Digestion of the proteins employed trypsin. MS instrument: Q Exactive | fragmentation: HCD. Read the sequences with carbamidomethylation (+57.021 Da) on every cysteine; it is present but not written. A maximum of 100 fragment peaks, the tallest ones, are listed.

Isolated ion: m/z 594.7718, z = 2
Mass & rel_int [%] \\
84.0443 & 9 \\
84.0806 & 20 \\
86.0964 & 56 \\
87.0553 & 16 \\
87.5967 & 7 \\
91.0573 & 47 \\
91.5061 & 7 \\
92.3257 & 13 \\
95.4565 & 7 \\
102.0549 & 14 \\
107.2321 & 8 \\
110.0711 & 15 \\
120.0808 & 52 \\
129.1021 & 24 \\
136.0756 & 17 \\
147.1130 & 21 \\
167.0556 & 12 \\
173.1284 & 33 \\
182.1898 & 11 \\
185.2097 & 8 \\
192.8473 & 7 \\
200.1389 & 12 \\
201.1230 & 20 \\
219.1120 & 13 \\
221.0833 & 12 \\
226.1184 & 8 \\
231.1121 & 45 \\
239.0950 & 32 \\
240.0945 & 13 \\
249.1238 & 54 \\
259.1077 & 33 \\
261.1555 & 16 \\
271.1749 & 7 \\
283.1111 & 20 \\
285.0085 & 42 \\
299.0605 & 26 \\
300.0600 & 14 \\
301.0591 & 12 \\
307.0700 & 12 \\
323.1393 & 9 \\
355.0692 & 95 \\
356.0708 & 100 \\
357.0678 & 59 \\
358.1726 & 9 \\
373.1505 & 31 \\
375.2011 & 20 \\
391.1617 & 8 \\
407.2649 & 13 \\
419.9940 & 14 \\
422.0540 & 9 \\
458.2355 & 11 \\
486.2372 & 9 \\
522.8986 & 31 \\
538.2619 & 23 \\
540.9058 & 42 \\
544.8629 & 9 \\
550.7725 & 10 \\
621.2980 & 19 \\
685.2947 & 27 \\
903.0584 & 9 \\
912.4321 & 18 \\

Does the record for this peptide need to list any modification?
Yes. Modification entry: oxidation on M5.

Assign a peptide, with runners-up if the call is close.
EFNIM(ox)YNNK - 99%

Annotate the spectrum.
imm E-H2O 84.04; imm K-NH3 84.08; imm L/I 86.10; imm N 87.06; a1 102.05; imm F 120.08; y1-H2O 129.10; imm Y 136.08; y1 147.11; a2 249.12; b2-H2O 259.11; y2 261.16; y3-NH3 358.17; b3-H2O 373.15; y3 375.20; b3 391.16; b4-H2O 486.24; y4 538.26; y5-CH4SO 621.30; y5 685.29; y7 912.43

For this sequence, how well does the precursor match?
The calculated value is m/z 594.7713, and the resulting error is +0.8 ppm.

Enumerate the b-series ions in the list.
b3.

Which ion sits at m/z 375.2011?
What appears at m/z 375.2011 is y3, namely the last 3 residues (NNK), charge 1+.